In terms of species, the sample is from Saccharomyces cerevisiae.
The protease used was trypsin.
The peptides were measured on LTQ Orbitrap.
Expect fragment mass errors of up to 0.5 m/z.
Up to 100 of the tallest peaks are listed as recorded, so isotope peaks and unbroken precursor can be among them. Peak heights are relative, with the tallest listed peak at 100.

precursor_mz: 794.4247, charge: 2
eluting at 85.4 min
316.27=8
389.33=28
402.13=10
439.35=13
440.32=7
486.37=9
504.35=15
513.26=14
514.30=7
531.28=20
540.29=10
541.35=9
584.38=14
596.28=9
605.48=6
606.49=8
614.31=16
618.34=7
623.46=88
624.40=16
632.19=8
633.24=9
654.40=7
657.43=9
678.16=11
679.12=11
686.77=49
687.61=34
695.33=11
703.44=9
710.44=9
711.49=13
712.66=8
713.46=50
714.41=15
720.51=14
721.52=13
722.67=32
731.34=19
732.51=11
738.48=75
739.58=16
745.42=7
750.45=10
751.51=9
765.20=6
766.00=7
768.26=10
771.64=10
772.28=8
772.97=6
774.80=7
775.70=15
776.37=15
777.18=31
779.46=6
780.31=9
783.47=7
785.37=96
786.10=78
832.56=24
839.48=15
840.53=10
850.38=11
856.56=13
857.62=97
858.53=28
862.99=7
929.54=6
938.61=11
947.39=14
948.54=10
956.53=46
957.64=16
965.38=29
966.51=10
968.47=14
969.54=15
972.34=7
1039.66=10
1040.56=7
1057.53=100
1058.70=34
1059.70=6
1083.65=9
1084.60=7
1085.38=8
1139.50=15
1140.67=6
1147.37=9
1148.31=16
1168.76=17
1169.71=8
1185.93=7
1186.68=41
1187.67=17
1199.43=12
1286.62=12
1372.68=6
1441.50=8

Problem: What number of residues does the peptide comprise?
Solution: A total of 14 residues.

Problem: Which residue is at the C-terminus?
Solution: K, lysine.

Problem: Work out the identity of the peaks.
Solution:
* 402.13 = b4
* 513.26 = b5-18
* 531.28 = b5
* 614.31 = b6-18
* 632.19 = b6
* 686.77 = y11^2
* 713.46 = b7-18 or y12-18^2
* 722.67 = y12^2
* 731.34 = b7
* 732.51 = b7 isotope
* 785.37 = p-18^2
* 839.48 = y7-18
* 840.53 = y7-18 isotope
* 857.62 = y7
* 858.53 = y7 isotope
* 938.61 = y8-18
* 956.53 = y8
* 957.64 = y8 isotope
* 1039.66 = y9-18
* 1057.53 = y9
* 1058.70 = y9 isotope
* 1186.68 = y10
* 1372.68 = y11

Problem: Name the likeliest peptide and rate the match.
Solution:
- SGAWETVLDLDNK[Label:13C(6)]K[Label:13C(6)] | confident

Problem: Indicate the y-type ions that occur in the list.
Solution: y7, y8, y9, y10, y11 and y12.

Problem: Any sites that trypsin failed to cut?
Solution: Missed sites: 0.